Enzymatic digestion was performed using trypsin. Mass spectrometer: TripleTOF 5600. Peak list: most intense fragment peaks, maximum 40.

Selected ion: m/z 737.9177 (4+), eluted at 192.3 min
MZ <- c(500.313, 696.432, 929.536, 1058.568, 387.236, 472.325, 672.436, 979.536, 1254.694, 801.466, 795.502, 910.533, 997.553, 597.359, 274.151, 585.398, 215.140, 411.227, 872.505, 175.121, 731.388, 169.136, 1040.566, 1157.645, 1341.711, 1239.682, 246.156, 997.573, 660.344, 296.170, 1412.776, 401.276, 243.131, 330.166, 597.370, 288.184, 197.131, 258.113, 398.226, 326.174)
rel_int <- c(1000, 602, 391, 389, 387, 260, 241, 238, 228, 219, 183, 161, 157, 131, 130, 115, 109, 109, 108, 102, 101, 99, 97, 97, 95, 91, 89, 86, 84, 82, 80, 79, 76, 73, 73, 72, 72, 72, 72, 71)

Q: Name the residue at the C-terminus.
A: R (arginine).

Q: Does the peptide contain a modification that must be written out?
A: Yes, list an iTRAQ 4-plex tag on the N-terminus.

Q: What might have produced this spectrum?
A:
* [iTRAQ4plex]-ELLPVVDSLELALASPVEGAESIALLR | 99%

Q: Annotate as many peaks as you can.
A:
ion	m/z
y(1)	175.12
y(4)	472.33
y(5)	585.40
y(6)	672.44
y(7)	801.47
y(8)	872.51
y(9)	929.54
y(10)	1058.57
y(11)	1157.65
y(12)	1254.69
y(13)	1341.71
y(14)	1412.78
b(1)	274.15
b(2)	387.24
b(3)	500.31
b(4)	597.37
b(5)	696.43
b(6)	795.50
b(7)	910.53
b(8)	997.57
b(10)	1239.68
y(10)-H2O	1040.57
b(8)-H2O	979.54
a(1)	246.16
int LE	243.13
int SLE	330.17

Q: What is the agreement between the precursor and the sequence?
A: The calculated m/z is 737.9224, so the error is -6.3 ppm.

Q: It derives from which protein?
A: Protein GrpE (grpE, B5ENA4), residues 66 to 92.

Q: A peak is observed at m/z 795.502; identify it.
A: Peak m/z 795.502 -> b(6): the first 6 residues (ELLPVV), charge 1+.